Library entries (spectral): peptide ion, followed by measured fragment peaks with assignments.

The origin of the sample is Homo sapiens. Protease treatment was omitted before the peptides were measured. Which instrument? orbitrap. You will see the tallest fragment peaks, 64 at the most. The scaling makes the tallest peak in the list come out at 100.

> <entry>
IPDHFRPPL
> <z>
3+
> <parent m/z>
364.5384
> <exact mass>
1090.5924
质荷比          相对强度         归属
86.0969      100          immonium L/I
766.4337     84           y6
629.3752     43           y5
881.4643     32           y7
978.5138     30           y8
110.0714     22           immonium H
136.0757     22
960.5022     19           b8
1090.6121    16
482.3083     13           y4
326.2068     12           y3
120.0808     9            immonium F
229.1546     6            y2
350.1455     5            PDH internal
253.0941     5            DH internal
223.1072     5
129.1016     5
192.1381     4
84.0811      4
424.2128     4
185.0915     4            PD-CO internal
446.2275     4
213.0868     4            PD internal
195.0764     4
375.6870     4
388.7155     4
84.0436      4
653.3263     3
287.1516     3
287.2056     3
107.0495     3
305.2159     3
327.1767     3
304.1765     3            FR internal
329.1018     3
432.2328     3            b7(2+)
489.2520     3
84.1851      2
332.1351     2
977.5077     2
151.0865     2
171.0765     2
336.0679     2
113.0598     2
225.0984     2            DH-CO internal
182.0812     2
367.1760     2
304.0806     2
423.7173     2            b7-NH3(2+)
197.1163     1
532.4384     1
237.0909     1
433.2222     1
203.1031     1
138.0660     1
88.0400      1            immonium D
286.0177     1
120.0577     1
91.0546      1
308.1280     1
319.1409     1
$$$$
Estimated confidence: 99%

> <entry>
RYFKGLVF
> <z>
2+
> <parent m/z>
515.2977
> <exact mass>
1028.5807
质荷比          相对强度         归属
836.5092     100          a7
737.4437     40           a6
765.4406     36           b6
86.0969      31           immonium L/I
72.0798      24           immonium V
136.0754     22           immonium Y
1029.5969    22
120.0810     18           immonium F
595.3359     14           b4
237.1229     12
166.0860     11           y1
129.1018     9
652.3531     9            b5
634.3472     8            b5-H2O
864.5043     8            b7
84.0812      8            immonium K-NH3
819.4882     8
182.0808     7
484.2666     5
265.1534     5            y2
319.1388     5
165.0544     5
143.1180     4            GL-CO internal
110.0717     4
467.2398     4            b3
751.4219     4
171.1119     3            GL internal
84.0449      3
622.2938     3
735.3838     3
185.1650     3
101.0711     2
102.0549     2
74.0607      2
396.2505     2
132.1018     2
983.5870     2
107.0495     2
242.1863     2
882.5278     2
442.7597     1
220.2590     1
265.1237     1
249.1601     1
$$$$
Estimated confidence: 99%

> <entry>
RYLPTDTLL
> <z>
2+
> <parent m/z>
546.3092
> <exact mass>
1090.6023
质荷比          相对强度         归属
86.0970      100          immonium L/I
746.3823     52           b6
847.4296     48           b7
829.4153     38           b7-H2O
120.0807     33
433.2535     23           b3
166.0860     17
136.0759     14           immonium Y
132.1020     13           y1
631.3571     10           b5
932.5139     9            a8
960.5054     9            b8
803.3985     7
186.0868     7
129.1024     6
182.0807     5
811.4048     5
340.1487     5
245.1855     4            y2
405.2588     4            a3
193.0971     4
84.0812      4
397.1717     4
199.0711     4
169.0607     4
104.0622     4
110.0714     4
219.1487     4
819.4331     4            a7
329.0999     3
218.8634     3
187.1434     3            TL-CO internal
804.4171     3
775.3987     2
753.4564     2
654.3864     2
281.1125     2
424.2195     2            b7(2+)
401.2163     2
84.2436      2
159.1128     2
129.0660     2
729.3698     2
296.1230     2            PTD-H2O internal
213.1587     2
613.3438     1            b5-H2O
84.2498      1
433.1894     1
648.3783     1
166.0532     1
383.0895     1
223.1072     1
84.0443      1
88.0396      1            immonium D
293.1789     1
636.3824     1
215.1369     1            TL internal
746.2368     1
185.1657     1
847.2626     1
314.1325     1            PTD internal
330.1755     1
$$$$
Estimated confidence: 98%

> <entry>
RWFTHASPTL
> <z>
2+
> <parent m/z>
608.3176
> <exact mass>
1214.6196
质荷比          相对强度         归属
886.4317     100          b7
868.4189     59           b7-H2O
728.3639     56           b5
799.4013     51           b6
136.0753     50
330.2021     49           y3
1215.6302    46           p
858.4402     31           a7
86.0969      29           immonium L/I
199.1075     26           PT internal
700.3631     21           a5
120.0810     20           immonium F
1197.6139    19
1066.5227    19           b9-H2O
129.1022     18
771.4065     18           a6
233.1478     16           y2
110.0714     15           immonium H
591.3016     13           b4
171.1128     12           PT-CO internal
84.0810      11
492.2483     10           b8(2+)
869.4092     10           b7-NH3
417.2356     10           y4
182.0810     10
237.1227     8
1084.5244    8            b9
851.3970     7
223.1073     7
251.1016     6
856.4228     6
192.1012     6
312.1912     5            y3-H2O
218.8541     5
185.0912     5            SP internal
165.0541     5
84.0443      5
552.2648     4
842.4309     4
215.1386     4            y2-H2O
300.1230     4
950.4094     4
181.0969     4            PT-H2O internal
286.1395     4            SPT internal
166.0855     4
91.0550      4
157.0965     4            SP-CO internal
754.3732     3
249.1596     3
937.4732     3
243.1340     3
101.0712     3
428.7155     3
840.4051     3
786.4153     3
426.2067     2
684.3339     2
483.2443     2            b8-H2O(2+)
490.2533     2            b3
712.3530     2
447.1753     2
132.1017     2            y1
199.0714     2
107.0494     2
$$$$
Estimated confidence: 99%